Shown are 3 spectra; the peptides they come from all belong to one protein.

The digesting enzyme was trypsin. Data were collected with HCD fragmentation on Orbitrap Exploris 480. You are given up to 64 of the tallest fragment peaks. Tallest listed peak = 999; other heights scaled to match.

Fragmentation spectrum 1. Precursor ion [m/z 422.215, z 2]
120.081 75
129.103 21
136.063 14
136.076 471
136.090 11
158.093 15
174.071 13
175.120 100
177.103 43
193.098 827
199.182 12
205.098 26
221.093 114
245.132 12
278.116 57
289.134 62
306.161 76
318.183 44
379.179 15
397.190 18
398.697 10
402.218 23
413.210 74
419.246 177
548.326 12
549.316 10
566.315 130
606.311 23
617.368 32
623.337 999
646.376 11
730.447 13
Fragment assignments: 175.120 y1; 306.161 y2; 419.246 y3; 566.315 y4; 623.337 y5; 221.093 b2; 278.116 b3; 158.093 y1-NH3; 289.134 y2-NH3; 402.218 y3-NH3; 606.311 y5-NH3; 193.098 a2; 413.210 parent-H2O++; 177.103 int. GF-CO; 205.098 int. GF; 245.132 int. IM; 318.183 int. GFI; 120.081 immonium F; 136.076 immonium Y
Rank 1: GYGFIMR, high, 99%

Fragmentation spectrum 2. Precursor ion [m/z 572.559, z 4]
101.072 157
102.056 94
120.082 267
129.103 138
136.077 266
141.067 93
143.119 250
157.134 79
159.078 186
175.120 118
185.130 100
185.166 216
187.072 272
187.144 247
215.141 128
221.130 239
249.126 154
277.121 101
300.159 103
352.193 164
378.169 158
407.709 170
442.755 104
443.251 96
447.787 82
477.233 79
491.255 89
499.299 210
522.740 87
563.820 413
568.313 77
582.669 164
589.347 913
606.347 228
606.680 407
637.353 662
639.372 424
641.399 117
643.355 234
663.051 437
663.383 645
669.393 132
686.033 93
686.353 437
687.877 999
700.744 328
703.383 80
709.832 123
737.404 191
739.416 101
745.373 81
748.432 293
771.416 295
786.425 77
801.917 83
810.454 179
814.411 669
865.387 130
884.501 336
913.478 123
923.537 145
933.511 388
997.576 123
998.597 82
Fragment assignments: 643.355 y6; 771.416 y7; 884.501 y8; 442.755 y8++; 997.576 y9; 499.299 y9++; 563.820 y10++; 637.353 y11++; 687.877 y12++; 737.404 y13++; 215.141 b2; 686.353 b6; 814.411 b7; 407.709 b7++; 913.478 b8; 129.103 y1-H2O; 187.144 a2; 378.169 int. TFE; 491.255 int. TFEI; 101.072 immonium Q; 102.056 immonium E; 120.082 immonium F
Rank 1: TLREGEQVTFEILQGERGPK, high, 99%

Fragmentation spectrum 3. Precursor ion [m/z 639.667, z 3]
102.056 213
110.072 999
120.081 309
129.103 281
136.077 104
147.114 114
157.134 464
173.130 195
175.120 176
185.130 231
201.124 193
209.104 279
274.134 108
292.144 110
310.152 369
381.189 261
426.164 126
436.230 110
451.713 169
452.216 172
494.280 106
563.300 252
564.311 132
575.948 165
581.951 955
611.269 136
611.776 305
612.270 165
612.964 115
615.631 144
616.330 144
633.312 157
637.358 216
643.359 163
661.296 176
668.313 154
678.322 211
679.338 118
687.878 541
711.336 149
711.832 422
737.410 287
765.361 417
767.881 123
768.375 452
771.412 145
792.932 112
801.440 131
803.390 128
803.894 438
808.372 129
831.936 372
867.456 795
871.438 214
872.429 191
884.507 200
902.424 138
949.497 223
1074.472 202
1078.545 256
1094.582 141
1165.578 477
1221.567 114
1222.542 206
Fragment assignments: 147.114 y1; 643.359 y6; 771.412 y7; 884.507 y8; 637.358 y11++; 687.878 y12++; 737.410 y13++; 801.440 y14++; 129.103 y1-H2O; 867.456 y8-NH3; 792.932 y14-NH3++; 426.164 b4-H2O; 102.056 a1; 120.081 immonium F
Rank 1: EGEQVTFEILQGERGPK, high, 99%

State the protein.
Cold shock domain-containing protein (C3Y92_07715, A0A4P6HMD8, Solidesulfovibrio carbinolicus).

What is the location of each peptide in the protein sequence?
GYGFIMR (15-21), TLREGEQVTFEILQGERGPK (41-60), EGEQVTFEILQGERGPK (44-60).

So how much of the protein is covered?
The sequence coverage is 27 of 68 residues, equal to 40%.